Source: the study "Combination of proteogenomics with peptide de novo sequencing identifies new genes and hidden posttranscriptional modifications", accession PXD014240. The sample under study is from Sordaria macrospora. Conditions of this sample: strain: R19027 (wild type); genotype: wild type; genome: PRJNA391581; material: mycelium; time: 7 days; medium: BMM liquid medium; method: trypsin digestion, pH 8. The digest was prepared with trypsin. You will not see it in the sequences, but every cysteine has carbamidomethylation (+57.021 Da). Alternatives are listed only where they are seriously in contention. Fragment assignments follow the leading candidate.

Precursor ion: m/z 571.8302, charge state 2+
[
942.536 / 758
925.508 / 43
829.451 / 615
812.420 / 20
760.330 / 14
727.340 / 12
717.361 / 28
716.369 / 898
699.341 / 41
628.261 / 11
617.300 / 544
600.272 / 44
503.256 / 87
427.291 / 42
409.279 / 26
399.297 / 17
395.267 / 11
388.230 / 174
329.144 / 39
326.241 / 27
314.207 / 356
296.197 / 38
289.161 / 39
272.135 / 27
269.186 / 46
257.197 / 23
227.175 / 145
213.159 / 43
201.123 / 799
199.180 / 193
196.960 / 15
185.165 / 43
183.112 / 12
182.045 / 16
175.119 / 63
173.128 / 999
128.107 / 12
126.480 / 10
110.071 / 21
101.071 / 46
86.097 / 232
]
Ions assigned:
175.119	y1 +R
289.161	y2 +N
388.230	y3 +V
503.256	y4 +D
617.300	y5 +N
716.369	y6 +V
829.451	y7 +L
942.536	y8 +L
201.123	b2 +TV
314.207	b3 +L
427.291	b4 +L
272.135	y2-NH3
600.272	y5-NH3
699.341	y6-NH3
812.420	y7-NH3
925.508	y8-NH3
183.112	b2-H2O
296.197	b3-H2O
409.279	b4-H2O
173.128	a2
399.297	a4
185.165	int(VL-CO)
199.180	int(LL-CO)
213.159	int(VL)
227.175	int(LL)
326.241	int(VLL)
329.144	int(VND)
86.097	Imm-L/I
Candidate peptides:
#1 TVLLVNDVNR, probability 99%
Elemental formula: C49H87N15O16; Monoisotopic mass: 1141.6455 Da; Stretches of unproven order: T1-V2